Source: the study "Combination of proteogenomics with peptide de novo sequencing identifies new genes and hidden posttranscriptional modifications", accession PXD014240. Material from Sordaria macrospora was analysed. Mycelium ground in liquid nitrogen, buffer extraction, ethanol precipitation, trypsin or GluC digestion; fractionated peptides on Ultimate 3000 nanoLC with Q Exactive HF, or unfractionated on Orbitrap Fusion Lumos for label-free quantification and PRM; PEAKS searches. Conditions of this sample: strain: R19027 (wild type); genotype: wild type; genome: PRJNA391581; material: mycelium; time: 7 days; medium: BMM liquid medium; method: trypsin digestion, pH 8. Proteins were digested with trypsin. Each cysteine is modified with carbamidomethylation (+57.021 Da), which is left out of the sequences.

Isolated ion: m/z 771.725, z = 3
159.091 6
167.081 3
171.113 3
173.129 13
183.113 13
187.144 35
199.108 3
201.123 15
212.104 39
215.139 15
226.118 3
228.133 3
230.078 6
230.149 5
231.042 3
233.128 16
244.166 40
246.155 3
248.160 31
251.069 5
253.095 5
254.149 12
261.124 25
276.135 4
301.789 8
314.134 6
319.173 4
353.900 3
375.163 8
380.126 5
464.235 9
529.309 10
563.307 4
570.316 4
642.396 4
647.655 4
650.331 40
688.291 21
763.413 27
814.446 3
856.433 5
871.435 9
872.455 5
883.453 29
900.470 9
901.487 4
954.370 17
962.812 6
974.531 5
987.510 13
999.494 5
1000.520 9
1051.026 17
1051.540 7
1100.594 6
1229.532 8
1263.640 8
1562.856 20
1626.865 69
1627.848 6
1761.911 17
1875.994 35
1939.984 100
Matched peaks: 244.166 y2, 529.309 y4, 642.396 y5, 261.124 b2, 375.163 b3, 688.291 b6, 233.128 a2
Sequence: YPNPTDPLNGEAAAM(ox)LLREPK (prob. 0.90)
Calculated monoisotopic mass: 2312.1471 Da | Matched intensity: 14% | Neutral mass: 2312.153 Da | Residues whose order the peaks leave open: Y1-P2, P4-D6, P7-L16, R18-E19, P20-K21
Likely co-fragmented peptide: LSAADHDEDKEIAGLKEYLSHLSVSETK/4 at m/z 772.14, with 201.123 b2, 248.160 y2, 464.235 y4, 563.307 y5, 987.510 y9, 1100.594 y10